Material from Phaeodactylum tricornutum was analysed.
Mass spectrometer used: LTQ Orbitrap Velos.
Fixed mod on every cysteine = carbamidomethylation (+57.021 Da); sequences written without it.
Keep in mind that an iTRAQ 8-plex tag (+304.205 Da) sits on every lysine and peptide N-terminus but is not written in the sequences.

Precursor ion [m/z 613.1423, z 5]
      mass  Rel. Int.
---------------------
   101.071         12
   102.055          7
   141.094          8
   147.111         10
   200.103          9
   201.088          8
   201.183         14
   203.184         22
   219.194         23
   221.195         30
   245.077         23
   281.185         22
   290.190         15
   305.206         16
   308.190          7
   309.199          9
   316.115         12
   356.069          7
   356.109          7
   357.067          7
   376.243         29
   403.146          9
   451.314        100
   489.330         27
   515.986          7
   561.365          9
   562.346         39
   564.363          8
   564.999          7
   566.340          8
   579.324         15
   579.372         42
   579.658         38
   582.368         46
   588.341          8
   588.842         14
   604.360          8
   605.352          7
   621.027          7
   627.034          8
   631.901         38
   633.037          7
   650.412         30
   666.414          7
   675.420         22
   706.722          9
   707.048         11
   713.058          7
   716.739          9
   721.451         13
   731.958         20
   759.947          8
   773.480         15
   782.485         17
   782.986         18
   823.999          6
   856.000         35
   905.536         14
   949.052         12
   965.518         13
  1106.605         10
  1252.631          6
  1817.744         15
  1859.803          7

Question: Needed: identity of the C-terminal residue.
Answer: It is lysine (K).

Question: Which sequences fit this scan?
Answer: AIQGGKVSLTM(+15.99)VSAEDEAAQK
How sure: 0.99

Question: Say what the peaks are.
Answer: y(1)+ 451.314; b(6)++ 582.368; y(2)+ 579.372; y(2)-NH3+ 562.346; b(7)++ 631.901; b(11)++ 856.000; y(3)+ 650.412; b(1)+ 376.243; b(2)+ 489.330; ED internal 245.077; b(8)++ 675.420; b(9)++ 731.958; b(10)++ iso1 782.986; b(10)++ 782.485; intact tag 305.206; b(10)-H2O++ 773.480; y(2)++ 290.190; b(12)++ 905.536; y(4)+ 721.451; y(6)+ 965.518; immonium Q 101.071; b(13)++ 949.052; AED internal 316.115; b(16)++ 1106.605; y(2)-H2O+ 561.365; SAED internal 403.146; AQ internal 200.103; AE internal 201.088; immonium E 102.055; b(8)-H2O++ 666.414; y(9)+ 1252.631

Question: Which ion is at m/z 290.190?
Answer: You are looking at y(2)++ at m/z 290.190, which corresponds to the last 2 residues (QK), charge 2+.

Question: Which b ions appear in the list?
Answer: b1, b2, b6, b7, b8, b9, b10, b11, b12, b13 and b16.

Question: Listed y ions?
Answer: y1, y2, y3, y4, y6 and y9.